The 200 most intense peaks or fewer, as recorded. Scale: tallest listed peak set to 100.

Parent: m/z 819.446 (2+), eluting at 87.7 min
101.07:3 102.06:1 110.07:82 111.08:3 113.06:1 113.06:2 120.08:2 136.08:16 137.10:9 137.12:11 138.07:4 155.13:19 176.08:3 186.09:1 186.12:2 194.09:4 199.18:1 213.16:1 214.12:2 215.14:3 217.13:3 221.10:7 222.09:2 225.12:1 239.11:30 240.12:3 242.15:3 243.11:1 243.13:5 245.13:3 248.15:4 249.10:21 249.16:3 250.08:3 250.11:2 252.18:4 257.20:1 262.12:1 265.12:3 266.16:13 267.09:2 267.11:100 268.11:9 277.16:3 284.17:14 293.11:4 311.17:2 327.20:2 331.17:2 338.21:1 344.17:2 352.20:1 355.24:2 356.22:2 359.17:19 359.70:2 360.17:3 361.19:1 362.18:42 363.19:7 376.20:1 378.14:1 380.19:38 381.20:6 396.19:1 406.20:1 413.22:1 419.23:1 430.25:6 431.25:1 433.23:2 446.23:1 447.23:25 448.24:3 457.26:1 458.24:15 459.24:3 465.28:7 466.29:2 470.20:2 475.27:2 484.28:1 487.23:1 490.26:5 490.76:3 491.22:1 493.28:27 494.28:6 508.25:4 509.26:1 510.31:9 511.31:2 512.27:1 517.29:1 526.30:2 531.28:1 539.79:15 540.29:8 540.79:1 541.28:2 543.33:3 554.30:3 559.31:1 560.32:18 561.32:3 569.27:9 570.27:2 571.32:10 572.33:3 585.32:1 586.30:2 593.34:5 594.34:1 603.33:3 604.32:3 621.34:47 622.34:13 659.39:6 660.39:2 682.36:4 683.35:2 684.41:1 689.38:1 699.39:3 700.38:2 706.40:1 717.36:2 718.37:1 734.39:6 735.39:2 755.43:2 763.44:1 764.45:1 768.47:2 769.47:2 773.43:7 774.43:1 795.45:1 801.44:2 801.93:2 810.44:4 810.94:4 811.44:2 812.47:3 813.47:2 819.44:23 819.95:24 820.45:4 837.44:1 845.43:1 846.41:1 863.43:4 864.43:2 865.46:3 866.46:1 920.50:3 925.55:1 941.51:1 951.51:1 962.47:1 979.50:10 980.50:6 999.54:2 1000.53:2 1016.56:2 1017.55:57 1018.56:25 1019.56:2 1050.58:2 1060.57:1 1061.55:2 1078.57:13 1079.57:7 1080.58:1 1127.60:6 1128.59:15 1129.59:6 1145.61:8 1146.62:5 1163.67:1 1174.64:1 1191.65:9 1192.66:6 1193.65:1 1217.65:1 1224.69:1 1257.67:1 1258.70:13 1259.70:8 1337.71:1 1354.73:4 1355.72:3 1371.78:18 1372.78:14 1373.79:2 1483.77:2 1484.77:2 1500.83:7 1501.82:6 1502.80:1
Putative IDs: {"HELLQPFNVLYEK[Label:13C(6)15N(2)]": 0.99}
Formula: C71[13C]6H116N16[15N]2O21; From protein: Proliferation-associated protein 2G4 (PA2G4, Q9UQ80); Organism: Homo sapiens; Measured neutral mass: 1636.877 Da
Annotated peaks:
267.11 b2
110.07 imm H
1017.55 y8
621.34 b5
362.18 b3-H2O
380.19 b3
239.11 a2
493.28 b4
447.23 y3
1018.56 y8 isotope
819.95 parent(2+) isotope
819.44 parent(2+)
249.10 b2-H2O
155.13 y1
359.17 PFN internal
1371.78 y11
560.32 y4
136.08 imm Y
539.79 b9(2+)
458.24 PFNV internal
1128.59 y9-NH3
284.17 y2
1372.78 y11 isotope
622.34 b5 isotope
266.16 y2-H2O
1258.70 y10
1078.57 b9
137.12 y1-H2O
979.50 b8
571.32 PFNVL internal
268.11 b2 isotope
1191.65 b10
1145.61 y9
1259.70 y10 isotope
540.29 b9(2+) isotope
465.28 a4
1079.57 b9 isotope
1500.83 y12
773.43 y6
363.19 b3-H2O isotope
1129.59 y9-NH3 isotope
659.39 y5
1501.82 y12 isotope
381.20 b3 isotope
1192.66 b10 isotope
734.39 PFNVLY internal
494.28 b4 isotope
1127.60 y9-H2O
980.50 b8 isotope
1146.62 y9 isotope
490.26 b8(2+)
593.34 a5
243.13 EL internal
810.44 parent-H2O(2+)
293.11 YE internal
810.94 parent-H2O(2+) isotope
820.45 parent(2+) 2nd isotope
217.13 PF-CO internal
561.32 y4 isotope
448.24 y3 isotope
459.24 PFNV internal isotope
865.46 b7
265.12 YE-CO internal
215.14 EL-CO internal
101.07 imm Q
242.15 LQ internal
603.33 b5-H2O
572.33 PFNVL internal isotope
920.50 y7
277.16 LY internal
240.12 a2 isotope
245.13 PF internal
360.17 PFN internal isotope
249.16 LY-CO internal
111.08 imm H isotope
490.76 b8(2+) isotope
1000.53 y8-NH3
1019.56 y8 2nd isotope
120.08 imm F
1061.55 b9-NH3
475.27 b4-H2O
811.44 parent-H2O(2+) 2nd isotope
327.20 NVL internal
1484.77 b12 isotope
1373.79 y11 2nd isotope
359.70 b6(2+)
214.12 NV internal
735.39 PFNVLY internal isotope
355.24 LLQ internal
1483.77 b12
433.23 b7(2+)
999.54 y8-H2O
660.39 y5 isotope
700.38 b6-H2O
186.12 NV-CO internal
1050.58 a9
466.29 a4 isotope
356.22 ELL internal
262.12 FN internal
866.46 b7 isotope
1174.64 b10-NH3
962.47 b8-NH3
774.43 y6 isotope
406.20 LYE internal
1060.57 b9-H2O
352.20 a3
361.19 FNV internal
213.16 VL internal
594.34 a5 isotope
102.06 imm E
1080.58 b9 2nd isotope
531.28 b9-NH3(2+)
540.79 b9(2+) 2nd isotope
487.23 QPFN internal
484.28 ELLQ internal
225.12 EL-H2O internal

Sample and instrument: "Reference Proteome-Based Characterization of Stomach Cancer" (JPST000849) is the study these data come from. The sample originates from Homo sapiens. Sample details: strain: SNU-16; material: cells; health: stomach cancer; fraction: fraction 6. Proteins were digested with trypsin. The peptide ions were fragmented by HCD; the mass spectrometer was Q Exactive.